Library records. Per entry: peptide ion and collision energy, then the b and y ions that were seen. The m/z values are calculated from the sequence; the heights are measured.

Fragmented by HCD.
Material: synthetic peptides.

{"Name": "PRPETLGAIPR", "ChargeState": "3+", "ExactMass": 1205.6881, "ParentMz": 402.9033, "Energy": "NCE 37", "mz": [175.119, 254.161, 257.161, 272.172, 385.256, 456.293, 480.257, 513.314, 581.304, 626.398, 751.410], "relInt": [84, 45, 4, 54, 13, 15, 34, 100, 40, 5, 5], "assignment": ["y1", "b2", "y5 2+", "y2", "y3", "y4", "b4", "y5", "b5", "y6", "b7"]}

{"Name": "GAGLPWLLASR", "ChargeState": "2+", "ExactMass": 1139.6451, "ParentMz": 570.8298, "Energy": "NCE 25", "mz": [129.066, 175.119, 186.087, 262.151, 299.171, 333.188, 373.221, 396.224, 421.748, 446.272, 478.290, 506.801, 542.319, 559.356, 582.303, 695.388, 745.436, 808.472, 842.488, 879.509, 955.572, 1012.594], "relInt": [1, 1, 13, 2, 21, 4, 1, 1, 57, 5, 2, 1, 1, 5, 1, 1, 4, 1, 100, 1, 1, 2], "assignment": ["b2", "y1", "b3", "y2", "b4", "y3", "y6 2+", "b5", "y7 2+", "y4", "y8 2+", "y9 2+", "y10 2+", "y5", "b6", "b7", "y6", "b8", "y7", "b9", "y8", "y9"]}

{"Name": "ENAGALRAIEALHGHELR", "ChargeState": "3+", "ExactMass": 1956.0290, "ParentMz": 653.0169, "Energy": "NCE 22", "mz": [175.119, 288.203, 374.696, 466.757, 548.791, 554.305, 611.326, 673.862, 702.373, 748.385, 821.960, 835.424, 857.479, 891.966, 1025.537, 1209.659], "relInt": [7, 44, 21, 20, 8, 14, 35, 29, 20, 23, 15, 100, 29, 6, 6, 18], "assignment": ["y1", "y2", "y6 2+", "y8 2+", "b11 2+", "y4", "y5", "b13 2+", "b14 2+", "y6", "y15 2+", "b16 2+", "y16 2+", "b17 2+", "b10", "b12"]}

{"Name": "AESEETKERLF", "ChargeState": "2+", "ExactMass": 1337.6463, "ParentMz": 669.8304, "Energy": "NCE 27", "mz": [166.086, 201.087, 279.170, 288.119, 397.232, 417.162, 435.271, 461.753, 526.275, 530.749, 546.204, 564.314, 569.791, 587.291, 634.312, 692.409, 775.347, 793.457, 922.499, 1051.542, 1060.491, 1138.574], "relInt": [2, 25, 2, 9, 2, 5, 11, 4, 9, 25, 5, 20, 100, 23, 18, 19, 1, 36, 23, 10, 2, 28], "assignment": ["y1", "b2", "y2", "b3", "y6 2+", "b4", "y3", "y7 2+", "y8 2+", "b9 2+", "b5", "y4", "y9 2+", "b10 2+", "y10 2+", "y5", "b7", "y6", "y7", "y8", "b9", "y9"]}

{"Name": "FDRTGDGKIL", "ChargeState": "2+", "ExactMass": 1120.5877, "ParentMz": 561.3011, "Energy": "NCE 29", "mz": [132.102, 245.186, 263.103, 373.281, 375.164, 419.204, 430.302, 439.212, 487.767, 495.754, 520.251, 577.273, 602.351, 692.300, 703.398, 749.321, 877.416, 974.527, 990.500], "relInt": [3, 21, 2, 1, 1, 3, 4, 56, 1, 100, 3, 2, 1, 22, 1, 18, 47, 1, 2], "assignment": ["y1", "y2", "b2", "y3", "b7 2+", "b3", "y4", "b8 2+", "y9 2+", "b9 2+", "b4", "b5", "y6", "b6", "y7", "b7", "b8", "y9", "b9"]}

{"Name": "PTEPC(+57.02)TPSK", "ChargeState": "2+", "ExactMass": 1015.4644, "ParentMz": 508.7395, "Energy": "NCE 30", "mz": [147.113, 199.108, 234.145, 328.150, 331.198, 345.168, 432.245, 592.276, 689.329, 818.371, 919.419], "relInt": [15, 32, 4, 20, 33, 7, 9, 2, 100, 39, 55], "assignment": ["y1", "b2", "y2", "b3", "y3", "y6 2+", "y4", "y5", "y6", "y7", "y8"]}

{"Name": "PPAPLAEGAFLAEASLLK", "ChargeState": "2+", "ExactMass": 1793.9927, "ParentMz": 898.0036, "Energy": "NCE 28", "mz": [147.113, 195.113, 260.197, 266.150, 363.203, 373.281, 460.313, 476.287, 531.350, 547.324, 660.393, 676.366, 731.430, 765.432, 800.951, 804.425, 849.477, 951.493, 991.582, 1064.578, 1119.641, 1135.615, 1248.683, 1264.657, 1319.721, 1335.694, 1422.726, 1529.857, 1535.810, 1600.895, 1648.895], "relInt": [41, 16, 68, 100, 7, 22, 29, 19, 34, 29, 14, 32, 17, 64, 41, 19, 85, 27, 13, 32, 39, 35, 26, 32, 15, 8, 14, 51, 16, 14, 11], "assignment": ["y1", "b2", "y2", "b3", "b4", "y3", "y4", "b5", "y5", "b6", "y6", "b7", "y7", "y15 2+", "y16 2+", "b9", "y17 2+", "b10", "y9", "b11", "y11", "b12", "y12", "b13", "y13", "b14", "b15", "y15", "b16", "y16", "b17"]}

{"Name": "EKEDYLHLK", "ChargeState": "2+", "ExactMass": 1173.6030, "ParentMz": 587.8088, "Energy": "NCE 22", "mz": [258.145, 260.197, 387.187, 397.256, 502.214, 510.340, 523.287, 673.403, 788.430, 915.421, 917.473, 1028.505], "relInt": [6, 18, 8, 8, 5, 6, 47, 36, 31, 15, 100, 9], "assignment": ["b2", "y2", "b3", "y3", "b4", "y4", "y8 2+", "y5", "y6", "b7", "y7", "b8"]}

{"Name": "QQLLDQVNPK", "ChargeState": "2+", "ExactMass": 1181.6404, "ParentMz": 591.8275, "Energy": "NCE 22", "mz": [147.113, 244.166, 257.124, 358.208, 370.208, 407.227, 457.277, 463.769, 483.293, 527.798, 585.336, 598.320, 700.362, 726.378, 813.446, 825.446, 926.531, 939.489, 1054.589], "relInt": [2, 46, 21, 32, 9, 5, 14, 22, 4, 3, 32, 5, 100, 1, 55, 2, 46, 5, 1], "assignment": ["y1", "y2", "b2", "y3", "b3", "y7 2+", "y4", "y8 2+", "b4", "y9 2+", "y5", "b5", "y6", "b6", "y7", "b7", "y8", "b8", "y9"]}

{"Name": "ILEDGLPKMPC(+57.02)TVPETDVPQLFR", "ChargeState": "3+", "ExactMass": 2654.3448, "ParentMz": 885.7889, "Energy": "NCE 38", "mz": [175.119, 227.175, 322.187, 330.695, 356.218, 435.271, 471.245, 528.266, 563.330, 601.314, 641.350, 660.383, 738.403, 759.451, 874.478, 975.526, 997.539, 1104.568, 1201.621, 1300.690, 1658.821], "relInt": [21, 26, 5, 2, 4, 6, 2, 14, 3, 5, 8, 71, 4, 74, 11, 30, 10, 11, 100, 4, 6], "assignment": ["y1", "b2", "y2", "y5 2+", "b3", "y3", "b4", "b5", "y4", "y10 2+", "b6", "y5", "b7", "y6", "y7", "y8", "b9", "y9", "y10", "y11", "y14"]}

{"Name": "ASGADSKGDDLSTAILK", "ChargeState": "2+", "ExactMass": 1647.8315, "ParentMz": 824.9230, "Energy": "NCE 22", "mz": [147.113, 216.098, 260.197, 287.135, 373.281, 402.162, 444.318, 489.194, 545.366, 580.830, 603.268, 617.289, 624.346, 632.398, 638.786, 674.310, 681.859, 695.328, 717.378, 745.482, 745.888, 751.870, 860.509, 904.364, 1017.448, 1032.557, 1104.480, 1160.652, 1247.684, 1362.711, 1389.649], "relInt": [26, 2, 62, 11, 19, 45, 10, 16, 7, 6, 5, 51, 58, 12, 43, 10, 35, 51, 15, 51, 60, 22, 22, 41, 12, 100, 7, 20, 37, 13, 41], "assignment": ["y1", "b3", "y2", "b4", "y3", "b5", "y4", "b6", "y5", "y11 2+", "b13 2+", "b7", "y12 2+", "y6", "b14 2+", "b8", "y13 2+", "b15 2+", "y14 2+", "y7", "y15 2+", "b16 2+", "y8", "b10", "b11", "y10", "b12", "y11", "y12", "y13", "b15"]}

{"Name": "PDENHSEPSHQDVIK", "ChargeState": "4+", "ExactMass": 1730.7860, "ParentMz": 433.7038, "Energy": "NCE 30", "mz": [147.113, 213.087, 260.197, 297.119, 340.635, 342.130, 359.265, 370.208, 377.488, 405.157, 413.725, 420.174, 426.214, 456.173, 458.517, 462.251, 474.292, 491.539, 497.199, 507.243, 545.585, 570.288, 602.351, 687.271, 736.805, 809.306, 923.495], "relInt": [98, 28, 23, 18, 25, 11, 13, 24, 9, 26, 10, 11, 43, 15, 100, 41, 17, 12, 14, 11, 68, 20, 35, 46, 14, 18, 10], "assignment": ["y1", "b2", "y2", "b5 2+", "b6 2+", "b3", "y3", "y6 2+", "b10 3+", "b7 2+", "y7 2+", "b11 3+", "y11 3+", "b4", "b12 3+", "y8 2+", "y4", "b13 3+", "b9 2+", "y13 3+", "y14 3+", "y10 2+", "y5", "b12 2+", "b13 2+", "b7", "y8"]}